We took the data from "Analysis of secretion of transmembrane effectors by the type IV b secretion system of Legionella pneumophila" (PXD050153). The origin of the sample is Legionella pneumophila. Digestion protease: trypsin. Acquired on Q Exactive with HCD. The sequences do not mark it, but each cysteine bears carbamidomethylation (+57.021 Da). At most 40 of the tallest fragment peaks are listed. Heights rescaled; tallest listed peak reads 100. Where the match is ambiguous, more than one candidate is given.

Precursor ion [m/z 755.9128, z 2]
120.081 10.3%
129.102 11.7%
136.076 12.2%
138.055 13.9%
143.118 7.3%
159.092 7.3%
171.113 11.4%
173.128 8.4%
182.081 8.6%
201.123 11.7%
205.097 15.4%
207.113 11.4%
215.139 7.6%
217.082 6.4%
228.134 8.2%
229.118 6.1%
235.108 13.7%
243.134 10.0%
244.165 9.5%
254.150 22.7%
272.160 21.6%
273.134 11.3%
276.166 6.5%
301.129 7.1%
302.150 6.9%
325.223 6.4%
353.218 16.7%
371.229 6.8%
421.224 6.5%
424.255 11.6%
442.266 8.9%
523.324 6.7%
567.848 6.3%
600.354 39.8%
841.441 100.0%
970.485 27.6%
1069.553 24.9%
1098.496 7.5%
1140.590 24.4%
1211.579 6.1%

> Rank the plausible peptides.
{"GLTVAVEPPELETR": 0.99}

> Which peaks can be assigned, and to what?
143.118  a2
171.113  b2
173.128  internal TV-CO
201.123  internal TV
215.139  internal LT
229.118  internal VE
243.134  internal EL
244.165  a3
254.150  b3-H2O
272.160  b3
276.166  y2
353.218  b4-H2O
371.229  b4
421.224  y7 2+
424.255  b5-H2O
442.266  b5
523.324  b6-H2O
841.441  y7
970.485  y8
1069.553  y9
1140.590  y10

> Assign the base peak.
The signal at m/z 841.441 is annotated y7: the last 7 residues (PPELETR), charge 1+.

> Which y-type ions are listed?
y2, y7, y8, y9 and y10.